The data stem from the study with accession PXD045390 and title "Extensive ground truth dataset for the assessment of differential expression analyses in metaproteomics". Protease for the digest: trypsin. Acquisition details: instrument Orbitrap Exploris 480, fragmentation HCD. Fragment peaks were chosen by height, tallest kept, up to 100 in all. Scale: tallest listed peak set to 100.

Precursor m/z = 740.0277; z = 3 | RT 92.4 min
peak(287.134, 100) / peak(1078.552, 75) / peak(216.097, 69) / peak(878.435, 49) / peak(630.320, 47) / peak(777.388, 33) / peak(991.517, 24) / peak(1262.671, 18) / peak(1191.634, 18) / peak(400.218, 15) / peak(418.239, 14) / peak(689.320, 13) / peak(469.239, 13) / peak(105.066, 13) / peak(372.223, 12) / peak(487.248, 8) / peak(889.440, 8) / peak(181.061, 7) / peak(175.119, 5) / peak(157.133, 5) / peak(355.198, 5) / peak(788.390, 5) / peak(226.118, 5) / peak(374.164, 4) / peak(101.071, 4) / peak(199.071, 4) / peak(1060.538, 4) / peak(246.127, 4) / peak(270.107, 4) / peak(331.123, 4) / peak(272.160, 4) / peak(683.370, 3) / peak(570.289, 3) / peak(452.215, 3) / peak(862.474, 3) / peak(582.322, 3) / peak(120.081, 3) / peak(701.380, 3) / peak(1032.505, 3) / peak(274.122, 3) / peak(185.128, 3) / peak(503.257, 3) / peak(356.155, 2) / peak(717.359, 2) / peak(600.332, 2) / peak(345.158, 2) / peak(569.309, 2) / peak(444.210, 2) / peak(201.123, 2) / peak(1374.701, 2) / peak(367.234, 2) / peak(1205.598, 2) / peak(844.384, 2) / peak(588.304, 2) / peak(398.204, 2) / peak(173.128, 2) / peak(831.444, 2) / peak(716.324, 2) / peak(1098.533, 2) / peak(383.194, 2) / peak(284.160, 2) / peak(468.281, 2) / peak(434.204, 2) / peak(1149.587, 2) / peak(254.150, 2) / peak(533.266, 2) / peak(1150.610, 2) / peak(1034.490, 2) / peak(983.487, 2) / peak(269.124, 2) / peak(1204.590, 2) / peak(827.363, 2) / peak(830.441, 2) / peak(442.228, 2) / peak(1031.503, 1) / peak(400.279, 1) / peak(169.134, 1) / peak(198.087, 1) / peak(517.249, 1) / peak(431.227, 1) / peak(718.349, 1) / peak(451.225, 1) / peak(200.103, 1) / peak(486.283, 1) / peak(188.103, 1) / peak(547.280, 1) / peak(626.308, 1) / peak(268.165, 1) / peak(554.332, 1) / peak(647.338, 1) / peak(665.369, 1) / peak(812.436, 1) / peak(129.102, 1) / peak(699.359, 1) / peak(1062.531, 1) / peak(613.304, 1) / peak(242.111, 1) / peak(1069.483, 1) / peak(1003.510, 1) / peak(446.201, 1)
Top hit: SDQLSNAQPQFLTVGEGEAAR (likely) or SQDLSNAQPQFLTVGEGEAAR (long shot)
The order of two neighbouring residues is in doubt.
Fragment matches (top candidate):
101.071,imm Q
120.081,imm F
175.119,y1+
331.123,b3+
345.158,y7++
444.210,b4+
503.257,y5+
630.320,y12-H2O++
689.320,y7+
716.324,b7+
788.390,y8+
827.363,b8-NH3+
844.384,b8+
889.440,y9+
1069.483,b10+
1149.587,y11+
1374.701,y13+
Another precursor seems to contribute: SQAISLTFPDGSVR (2+), giving b2+ 216.097, b3+ 287.134, b4+ 400.218, y4+ 418.239, b5+ 487.248, y5+ 533.266, b6+ 600.332, b7+ 701.380, y7+ 777.388, y8+ 878.435, y9+ 991.517, y10+ 1078.552, y11+ 1191.634, b12+ 1204.590, y12+ 1262.671